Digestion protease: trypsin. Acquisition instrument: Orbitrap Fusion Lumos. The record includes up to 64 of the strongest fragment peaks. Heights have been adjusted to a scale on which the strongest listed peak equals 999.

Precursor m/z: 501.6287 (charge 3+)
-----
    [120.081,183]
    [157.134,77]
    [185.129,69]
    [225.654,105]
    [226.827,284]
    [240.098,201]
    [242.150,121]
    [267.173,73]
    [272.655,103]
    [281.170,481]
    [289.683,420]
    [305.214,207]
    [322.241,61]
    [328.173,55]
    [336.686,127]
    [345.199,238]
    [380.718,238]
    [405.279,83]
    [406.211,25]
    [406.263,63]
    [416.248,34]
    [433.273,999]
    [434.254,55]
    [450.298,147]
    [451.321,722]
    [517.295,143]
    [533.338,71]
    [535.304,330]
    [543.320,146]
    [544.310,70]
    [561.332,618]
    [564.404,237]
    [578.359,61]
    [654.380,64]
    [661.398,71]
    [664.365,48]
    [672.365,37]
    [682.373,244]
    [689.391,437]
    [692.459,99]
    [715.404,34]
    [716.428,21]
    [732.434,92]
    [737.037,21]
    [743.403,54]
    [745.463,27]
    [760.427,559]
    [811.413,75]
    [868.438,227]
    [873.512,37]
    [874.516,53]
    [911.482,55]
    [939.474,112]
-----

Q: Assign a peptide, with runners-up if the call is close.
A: (+304.21)-ETFEGALK(+304.21), very strong, 99%

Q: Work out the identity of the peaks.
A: y1 = 451.321, b2 = 535.304, b3 = 682.373, y2 = 564.404, b5 = 868.438, cleaved tag = 305.214, imm. F = 120.081, b2-H2O = 517.295, internal GAL = 242.150, b6 = 939.474, y4 = 692.459, b4 = 811.413, a3 = 654.380, a1 = 406.263, a6 = 911.482, b1 = 434.254, b3-H2O = 664.365

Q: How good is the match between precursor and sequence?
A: The computed m/z is 501.6285; the error is therefore +0.4 ppm.

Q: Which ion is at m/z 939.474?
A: Identity of m/z 939.474: b6 - the first 6 residues (ETFEGA), charge 1+.